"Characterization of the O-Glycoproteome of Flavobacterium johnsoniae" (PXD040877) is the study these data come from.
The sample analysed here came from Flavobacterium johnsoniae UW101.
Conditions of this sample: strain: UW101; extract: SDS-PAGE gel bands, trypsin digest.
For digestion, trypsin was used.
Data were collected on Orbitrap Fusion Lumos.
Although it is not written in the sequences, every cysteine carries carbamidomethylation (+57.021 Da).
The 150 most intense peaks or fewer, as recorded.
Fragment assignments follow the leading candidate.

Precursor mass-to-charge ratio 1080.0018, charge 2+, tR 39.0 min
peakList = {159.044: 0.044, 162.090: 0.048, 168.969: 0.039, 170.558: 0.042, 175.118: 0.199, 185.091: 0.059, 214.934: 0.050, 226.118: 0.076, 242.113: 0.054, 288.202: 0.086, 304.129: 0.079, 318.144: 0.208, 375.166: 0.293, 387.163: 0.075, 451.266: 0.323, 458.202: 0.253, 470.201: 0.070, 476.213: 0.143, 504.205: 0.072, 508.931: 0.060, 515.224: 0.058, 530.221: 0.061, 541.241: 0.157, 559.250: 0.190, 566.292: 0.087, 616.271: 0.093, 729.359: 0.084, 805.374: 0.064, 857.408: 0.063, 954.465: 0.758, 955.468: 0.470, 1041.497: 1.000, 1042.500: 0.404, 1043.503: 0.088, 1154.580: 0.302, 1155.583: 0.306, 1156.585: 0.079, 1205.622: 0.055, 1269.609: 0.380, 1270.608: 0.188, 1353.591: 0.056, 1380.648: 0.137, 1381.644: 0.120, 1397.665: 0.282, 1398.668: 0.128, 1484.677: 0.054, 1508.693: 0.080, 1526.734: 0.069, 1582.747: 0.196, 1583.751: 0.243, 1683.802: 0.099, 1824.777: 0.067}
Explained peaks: 175.12 y1, 288.20 y2, 451.27 y3, 566.29 y4, 729.36 y5, 857.41 y6, 954.47 y7, 1041.50 y8, 1154.58 y9, 1269.61 y10, 1397.67 y11, 1582.75 y13, 1683.80 y14, 318.14 b3, 375.17 b4, 476.21 b5, 1380.65 y11-NH3, 1508.69 y12-NH3, 458.20 b5-H2O, 559.25 b6-H2O, 616.27 b7-H2O, 185.09 SP internal, 226.12 PQ internal, 504.21 PQYD internal, 955.47 y7 13C, 1042.50 y8 13C, 1043.50 y8 13C2, 1155.58 y9 13C, 1156.59 y9 13C2, 1270.61 y10 13C, 1381.64 y11-NH3 13C, 1398.67 y11 13C, 1583.75 y13 13C
Ranking: {"(+26)-AGYGTTGQQDISPQYDYLR": 0.85}
Modified residues: an acetaldehyde adduct on the N-terminus | Monoisotopic mass: 2157.9967 Da | Precursor error: -3.5 ppm | Bond coverage: 15 of 18 | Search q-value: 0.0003 | From protein: SusC-like TonB-dependent receptor (Fjoh_1405, A5FK31) | Protein positions: 624-642 | Precursor neutral mass: 2157.989 Da